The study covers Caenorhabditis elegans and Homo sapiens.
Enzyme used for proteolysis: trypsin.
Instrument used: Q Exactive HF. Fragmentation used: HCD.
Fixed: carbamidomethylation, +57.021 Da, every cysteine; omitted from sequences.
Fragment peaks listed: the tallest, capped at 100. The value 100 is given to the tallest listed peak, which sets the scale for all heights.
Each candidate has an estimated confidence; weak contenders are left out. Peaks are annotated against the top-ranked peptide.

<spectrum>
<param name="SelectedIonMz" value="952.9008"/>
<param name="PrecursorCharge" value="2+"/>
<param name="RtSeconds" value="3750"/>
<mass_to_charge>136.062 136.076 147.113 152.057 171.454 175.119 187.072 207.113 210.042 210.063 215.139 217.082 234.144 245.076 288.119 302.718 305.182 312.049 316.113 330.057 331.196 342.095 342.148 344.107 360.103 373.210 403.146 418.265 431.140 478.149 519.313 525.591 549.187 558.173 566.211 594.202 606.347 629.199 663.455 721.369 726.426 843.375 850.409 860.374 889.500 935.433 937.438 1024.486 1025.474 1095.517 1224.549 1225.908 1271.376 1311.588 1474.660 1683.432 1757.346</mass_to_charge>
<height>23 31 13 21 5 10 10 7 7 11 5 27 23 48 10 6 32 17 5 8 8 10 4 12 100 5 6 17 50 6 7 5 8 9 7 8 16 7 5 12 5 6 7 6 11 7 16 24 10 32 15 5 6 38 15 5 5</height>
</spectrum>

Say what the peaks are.
147.113 (y1 +K); 234.144 (y2 +S); 305.182 (y3 +A); 418.265 (y4 +I); 519.313 (y5 +T); 606.347 (y6 +S); 721.369 (y7 +D); 850.409 (y8 +E); 937.438 (y9 +S); 1024.486 (y10 +S); 1095.517 (y11 +A); 1224.549 (y12 +E); 1311.588 (y13 +S); 1474.660 (y14 +Y); 245.076 (b2 +DE); 360.103 (b3 +D); 431.140 (b4 +A); 594.202 (b5 +Y); 342.095 (b3-H2O); 217.082 (a2); 403.146 (a4); 566.211 (a5); 187.072 (DA internal); 215.139 (TI internal); 288.119 (SEA internal); 316.113 (EDA internal); 373.210 (STIA internal); 136.076 (imm. Y)

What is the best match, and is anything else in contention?
DEDAYSEASSEDSTIASK
Confidence: 99%
Other contenders: none found

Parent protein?
DUF3402 domain-containing protein (farl-11, A0A1D3PCL0, Caenorhabditis elegans), residues 445 to 462.

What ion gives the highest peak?
The signal at m/z 360.103 is annotated b3: the first 3 residues (DED), charge 1+.

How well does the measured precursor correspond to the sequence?
The expected m/z is 952.8976, making the error +3.3 ppm.